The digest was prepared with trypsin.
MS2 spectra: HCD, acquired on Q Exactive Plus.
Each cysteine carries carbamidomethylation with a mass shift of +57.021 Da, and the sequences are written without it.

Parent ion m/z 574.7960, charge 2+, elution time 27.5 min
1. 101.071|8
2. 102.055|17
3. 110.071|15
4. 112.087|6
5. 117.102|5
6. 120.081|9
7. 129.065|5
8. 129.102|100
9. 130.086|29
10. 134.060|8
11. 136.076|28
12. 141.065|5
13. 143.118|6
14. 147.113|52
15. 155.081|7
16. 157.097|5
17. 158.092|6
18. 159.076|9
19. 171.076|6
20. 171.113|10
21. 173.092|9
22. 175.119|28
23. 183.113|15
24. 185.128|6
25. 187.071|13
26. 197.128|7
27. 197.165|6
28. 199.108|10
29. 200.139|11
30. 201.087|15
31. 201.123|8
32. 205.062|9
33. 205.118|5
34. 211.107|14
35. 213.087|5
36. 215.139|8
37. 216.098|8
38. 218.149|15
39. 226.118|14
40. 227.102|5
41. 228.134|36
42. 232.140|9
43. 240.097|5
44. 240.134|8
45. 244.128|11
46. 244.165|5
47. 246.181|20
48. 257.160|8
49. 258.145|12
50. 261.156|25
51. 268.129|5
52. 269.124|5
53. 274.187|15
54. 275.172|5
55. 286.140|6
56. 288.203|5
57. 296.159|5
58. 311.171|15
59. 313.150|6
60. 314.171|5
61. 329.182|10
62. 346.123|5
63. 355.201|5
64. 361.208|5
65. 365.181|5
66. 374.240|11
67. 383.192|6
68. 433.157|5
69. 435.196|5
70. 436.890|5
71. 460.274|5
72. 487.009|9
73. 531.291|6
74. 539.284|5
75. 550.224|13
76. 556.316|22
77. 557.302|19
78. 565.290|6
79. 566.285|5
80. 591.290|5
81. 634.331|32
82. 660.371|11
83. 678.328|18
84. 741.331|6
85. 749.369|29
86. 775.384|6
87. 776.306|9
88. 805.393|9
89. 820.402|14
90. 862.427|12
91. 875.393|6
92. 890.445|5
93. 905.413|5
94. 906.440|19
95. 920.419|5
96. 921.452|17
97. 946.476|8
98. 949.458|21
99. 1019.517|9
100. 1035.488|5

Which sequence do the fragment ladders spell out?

The precursor at m/z 574.7960, charge 2+, has a neutral mass of 1147.577 Da.

y series from the C-terminal end, starting value H2O + H+ (19.018):
y1 147.113: +128.095 = K
y2 246.181: +99.068 = V
y3 361.208: +115.027 = D
y? 678.328: +317.120 = a gap, perhaps M + W
y? 749.369: +71.041 = A
y? 820.402: +71.033 = A
y? 921.452: +101.050 = T
y? 1035.488: +114.036 = N
From the last y ion up to MH+: 113.10 = L/I

b ladder (N-terminus first), start = proton (1.007):
b2 228.134: +227.127 = a gap, perhaps A + R, or L/I + N, or Q + V
b3 329.182: +101.048 = T

Putting the steps together: LNTAA[gap 317.120]DVK. This is not a full sequence. Each L may be isoleucine.

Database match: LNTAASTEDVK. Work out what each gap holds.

317.120: STE, 317.122 by calculation
Its calculated mass is 1147.572 Da, and the precursor gives 1147.577.

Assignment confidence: 0.99
Assignments:
- y1, 147.11
- y2, 246.18
- y3, 361.21
- y6, 678.33
- y7, 749.37
- y8, 820.40
- y9, 921.45
- y10, 1035.49
- b2, 228.13
- b3, 329.18
- y1-H2O, 129.10
- y1-NH3, 130.09
- b2-NH3, 211.11
- b3-H2O, 311.17
- b4-NH3, 383.19
- a2, 200.14
- parent-NH3++, 566.29
- internal-TAA-H2O, 226.12
- internal-TAA, 244.13
- internal-TED, 346.12
- internal-STED, 433.16
- imm E, 102.06